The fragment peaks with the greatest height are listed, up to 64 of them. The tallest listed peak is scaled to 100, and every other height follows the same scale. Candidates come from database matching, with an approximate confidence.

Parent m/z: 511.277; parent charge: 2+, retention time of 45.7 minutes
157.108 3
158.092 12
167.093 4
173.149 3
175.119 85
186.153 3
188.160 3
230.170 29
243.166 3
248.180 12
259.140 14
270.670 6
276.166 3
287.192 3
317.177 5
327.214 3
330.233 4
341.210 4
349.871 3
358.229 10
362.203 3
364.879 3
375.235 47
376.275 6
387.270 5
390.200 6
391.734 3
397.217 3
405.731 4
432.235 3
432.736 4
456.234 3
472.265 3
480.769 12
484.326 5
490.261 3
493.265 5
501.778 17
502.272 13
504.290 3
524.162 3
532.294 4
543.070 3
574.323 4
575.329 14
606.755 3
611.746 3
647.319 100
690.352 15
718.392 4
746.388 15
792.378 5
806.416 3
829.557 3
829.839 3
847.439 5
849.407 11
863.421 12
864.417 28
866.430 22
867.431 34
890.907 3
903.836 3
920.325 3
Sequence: (tmt)-GASSDVTR, probability 0.98
Mods: a TMT 6/10/11-plex tag on the N-terminus; Formula: C38[13C]4H73N12[15N]O16; Theoretical neutral mass: 1020.5403 Da; Backbone bonds with an ion: 6 of 7; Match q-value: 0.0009; From protein: Two pore channel protein 1 (TPCN1, Q9ULQ1); Position in protein: 732-739; Organism: Homo sapiens; Order not shown by the fragments: none
Peak identities: [(157.11, "y1-H2O"), (158.09, "y1-NH3"), (175.12, "y1"), (230.17, "whole tag"), (259.14, "y2-NH3"), (276.17, "y2"), (287.19, "b1"), (330.23, "a2"), (358.23, "b2"), (375.24, "y3"), (490.26, "y4"), (502.27, "precursor-H2O++"), (532.29, "b4"), (647.32, "b5"), (718.39, "a6"), (746.39, "b6"), (847.44, "b7")]

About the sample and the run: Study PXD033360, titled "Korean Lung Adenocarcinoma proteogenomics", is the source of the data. Sample organism: Homo sapiens. Conditions of this sample: material: lung tissue; clinical group: never-smoker lung adenocarcinoma without EGFR or ALK alteration; extract: tryptic peptides, high-pH reversed-phase fraction, global proteome; fraction: 12. Enzyme: trypsin. Data were collected with HCD fragmentation on Q Exactive.